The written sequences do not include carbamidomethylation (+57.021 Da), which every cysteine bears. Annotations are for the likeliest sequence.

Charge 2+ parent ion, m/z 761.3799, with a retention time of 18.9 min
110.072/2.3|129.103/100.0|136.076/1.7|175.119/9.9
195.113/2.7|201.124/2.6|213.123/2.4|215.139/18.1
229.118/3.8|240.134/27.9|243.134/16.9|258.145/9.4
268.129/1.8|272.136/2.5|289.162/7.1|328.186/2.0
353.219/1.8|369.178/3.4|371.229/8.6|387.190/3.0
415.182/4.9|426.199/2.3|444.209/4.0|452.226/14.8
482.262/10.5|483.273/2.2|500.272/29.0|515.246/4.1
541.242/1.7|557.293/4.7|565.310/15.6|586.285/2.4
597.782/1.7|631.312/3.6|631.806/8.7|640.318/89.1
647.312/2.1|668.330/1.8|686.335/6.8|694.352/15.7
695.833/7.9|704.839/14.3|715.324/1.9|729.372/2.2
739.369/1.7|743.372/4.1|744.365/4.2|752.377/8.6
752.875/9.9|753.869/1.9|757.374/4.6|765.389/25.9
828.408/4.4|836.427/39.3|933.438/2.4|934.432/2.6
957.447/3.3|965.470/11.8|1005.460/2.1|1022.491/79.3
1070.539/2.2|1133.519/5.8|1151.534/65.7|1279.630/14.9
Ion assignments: [(175.119, "y1 +R"), (289.162, "y2 +N"), (452.226, "y3 +Y"), (565.310, "y4 +I"), (694.352, "y5 +E"), (765.389, "y6 +A"), (836.427, "y7 +A"), (965.470, "y8 +E"), (1022.491, "y9 +G"), (1151.534, "y10 +E"), (1279.630, "y11 +K"), (640.318, "y11++"), (704.839, "y12++ +E"), (243.134, "b2 +LE"), (371.229, "b3 +K"), (500.272, "b4 +E"), (557.293, "b5 +G"), (686.335, "b6 +E"), (757.374, "b7 +A"), (828.408, "b8 +A"), (957.447, "b9 +E"), (1070.539, "b10 +I"), (272.136, "y2-NH3"), (1005.460, "y9-NH3"), (1133.519, "y10-H2O"), (631.312, "y11-H2O++"), (631.806, "y11-NH3++"), (695.833, "y12-H2O++"), (353.219, "b3-H2O"), (482.262, "b4-H2O"), (668.330, "b6-H2O"), (739.369, "b7-H2O"), (215.139, "a2"), (729.372, "a7"), (752.377, "parent-H2O++"), (752.875, "parent-NH3++"), (240.134, "internal-EK-H2O"), (258.145, "internal-EK"), (369.178, "internal-EKE-H2O"), (387.190, "internal-EKE"), (444.209, "internal-EKEG"), (136.076, "imm(Y)"), (483.273, "b4-H2O M+1")]
Putative IDs:
#1 LEKEGEAAEIYNR	99%
Mods: none; Formula: C65H104N18O24; Share of listed intensity explained: 80%; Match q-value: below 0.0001; Source protein: Transporter substrate-binding domain-containing protein (GPY51_18500, A0A6L9JT05); Location: 240-252; Measured neutral mass: 1520.745 Da; Stretches of unproven order: none

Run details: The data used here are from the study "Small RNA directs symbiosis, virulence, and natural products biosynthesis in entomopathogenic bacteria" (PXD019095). Origin (species): Photorhabdus laumondii. Peptides were produced with trypsin as the protease. Instrument for these spectra: Q Exactive.